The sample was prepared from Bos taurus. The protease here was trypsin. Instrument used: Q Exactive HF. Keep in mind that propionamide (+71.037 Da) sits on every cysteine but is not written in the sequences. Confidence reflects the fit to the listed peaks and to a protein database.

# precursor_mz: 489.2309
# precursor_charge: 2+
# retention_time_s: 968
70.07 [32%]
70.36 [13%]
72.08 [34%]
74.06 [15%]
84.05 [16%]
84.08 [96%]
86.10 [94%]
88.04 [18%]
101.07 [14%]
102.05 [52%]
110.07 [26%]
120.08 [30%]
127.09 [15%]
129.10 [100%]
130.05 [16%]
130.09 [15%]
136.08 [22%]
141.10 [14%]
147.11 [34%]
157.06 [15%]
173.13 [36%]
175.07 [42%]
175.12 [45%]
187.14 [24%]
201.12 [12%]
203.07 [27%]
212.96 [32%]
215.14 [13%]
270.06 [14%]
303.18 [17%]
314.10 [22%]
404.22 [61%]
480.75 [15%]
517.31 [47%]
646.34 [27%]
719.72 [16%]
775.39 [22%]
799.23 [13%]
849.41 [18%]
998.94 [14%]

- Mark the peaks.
  74.06 T immonium; 84.05 E-H2O immonium; 86.10 L/I immonium; 88.04 a1; 101.07 Q immonium; 102.05 E immonium; 175.07 a2; 175.12 y1; 203.07 b2; 303.18 y2; 314.10 b3-H2O; 404.22 y3; 517.31 y4; 646.34 y5; 775.39 y6

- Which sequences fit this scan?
  DSEELTQR, high

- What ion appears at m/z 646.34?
  The ion y5 gives the peak at m/z 646.34; it corresponds to the last 5 residues (ELTQR), charge 1+.

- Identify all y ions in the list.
  y1, y2, y3, y4, y5 and y6.

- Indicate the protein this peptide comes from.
  Utrophin (UTRN, A0AAA9TJR2), residues 618 to 625.

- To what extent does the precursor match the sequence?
  The calculated m/z equals 489.2304; accordingly, the error equals +1.1 ppm.